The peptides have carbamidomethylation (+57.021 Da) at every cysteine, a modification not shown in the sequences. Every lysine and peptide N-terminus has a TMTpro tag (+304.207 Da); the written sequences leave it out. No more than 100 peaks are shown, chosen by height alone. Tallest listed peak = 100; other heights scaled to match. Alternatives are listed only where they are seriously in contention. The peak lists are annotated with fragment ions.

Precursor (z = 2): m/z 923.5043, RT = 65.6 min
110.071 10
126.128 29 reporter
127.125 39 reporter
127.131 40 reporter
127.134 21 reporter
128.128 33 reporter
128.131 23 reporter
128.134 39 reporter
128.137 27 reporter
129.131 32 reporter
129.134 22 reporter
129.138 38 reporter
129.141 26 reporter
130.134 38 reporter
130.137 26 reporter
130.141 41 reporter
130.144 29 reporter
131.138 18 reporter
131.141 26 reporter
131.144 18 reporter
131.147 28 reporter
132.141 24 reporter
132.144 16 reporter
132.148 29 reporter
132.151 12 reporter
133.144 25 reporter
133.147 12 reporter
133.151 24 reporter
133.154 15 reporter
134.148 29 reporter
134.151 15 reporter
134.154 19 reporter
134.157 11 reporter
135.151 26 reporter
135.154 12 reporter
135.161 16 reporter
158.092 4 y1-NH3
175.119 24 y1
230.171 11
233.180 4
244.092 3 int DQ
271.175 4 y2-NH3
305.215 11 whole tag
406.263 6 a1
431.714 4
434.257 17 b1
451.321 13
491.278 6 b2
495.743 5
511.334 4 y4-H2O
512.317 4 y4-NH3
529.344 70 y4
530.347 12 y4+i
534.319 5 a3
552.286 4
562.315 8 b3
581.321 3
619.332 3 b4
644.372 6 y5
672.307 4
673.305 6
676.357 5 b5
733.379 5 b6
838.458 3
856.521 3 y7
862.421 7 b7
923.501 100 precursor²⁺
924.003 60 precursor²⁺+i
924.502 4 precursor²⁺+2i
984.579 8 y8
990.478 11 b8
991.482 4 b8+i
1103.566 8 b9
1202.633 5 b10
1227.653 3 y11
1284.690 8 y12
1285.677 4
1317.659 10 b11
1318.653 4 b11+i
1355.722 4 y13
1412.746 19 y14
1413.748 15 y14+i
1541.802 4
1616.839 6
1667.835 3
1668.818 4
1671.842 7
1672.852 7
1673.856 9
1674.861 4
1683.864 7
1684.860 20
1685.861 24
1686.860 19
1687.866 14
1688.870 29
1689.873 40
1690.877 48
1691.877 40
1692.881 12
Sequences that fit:
1) EGAGGGEQLVDQLIR	99%
Calculated monoisotopic mass: 1844.9917 Da; Error: +1.3 ppm; Bond coverage: 12 of 14; Species: Homo sapiens; Measured neutral mass: 1844.994 Da

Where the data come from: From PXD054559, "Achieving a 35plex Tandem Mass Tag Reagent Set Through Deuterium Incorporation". This one is from Homo sapiens. Experimental condition: material: cells. The digesting enzyme was trypsin. Tandem mass spectra were obtained by HCD.